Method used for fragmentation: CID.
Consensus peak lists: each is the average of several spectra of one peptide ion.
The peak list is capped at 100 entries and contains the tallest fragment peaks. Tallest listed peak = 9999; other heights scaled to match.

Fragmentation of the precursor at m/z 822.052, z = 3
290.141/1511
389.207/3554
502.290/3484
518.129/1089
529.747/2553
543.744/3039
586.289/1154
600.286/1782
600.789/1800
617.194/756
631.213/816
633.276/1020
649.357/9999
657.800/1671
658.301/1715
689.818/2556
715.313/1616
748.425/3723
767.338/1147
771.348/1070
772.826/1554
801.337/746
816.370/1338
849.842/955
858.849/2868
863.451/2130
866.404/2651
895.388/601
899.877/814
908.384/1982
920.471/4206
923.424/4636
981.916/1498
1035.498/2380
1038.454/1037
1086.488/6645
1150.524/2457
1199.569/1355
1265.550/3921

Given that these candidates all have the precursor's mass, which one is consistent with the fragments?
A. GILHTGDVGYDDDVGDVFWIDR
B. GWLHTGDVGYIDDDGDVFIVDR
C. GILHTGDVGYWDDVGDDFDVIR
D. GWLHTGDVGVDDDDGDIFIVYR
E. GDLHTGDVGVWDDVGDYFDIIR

The peptide is GWLHTGDVGYIDDDGDVFIVDR (B).

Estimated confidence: 99%
Peak assignments: y2 290.141 | y3 389.207 | y4 502.290 | b10^2+ 543.744 | b11^2+ 600.286 | b11^2+ M+1 600.789 | y11^2+ 633.276 | y5 649.357 | b12^2+ 657.800 | b12^2+ M+1 658.301 | y12^2+ 689.818 | b13^2+ 715.313 | y6 748.425 | b7 767.338 | y13^2+ 771.348 | b14^2+ 772.826 | b15^2+ 801.337 | precursor-NH3^3+ 816.370 | b16-H2O^2+ 849.842 | b16^2+ 858.849 | y7 863.451 | b8 866.404 | b17^2+ 908.384 | y8 920.471 | b9 923.424 | b18^2+ 981.916 | y9 1035.498 | b19^2+ 1038.454 | b10 1086.488 | y10 1150.524 | b11 1199.569 | y11 1265.550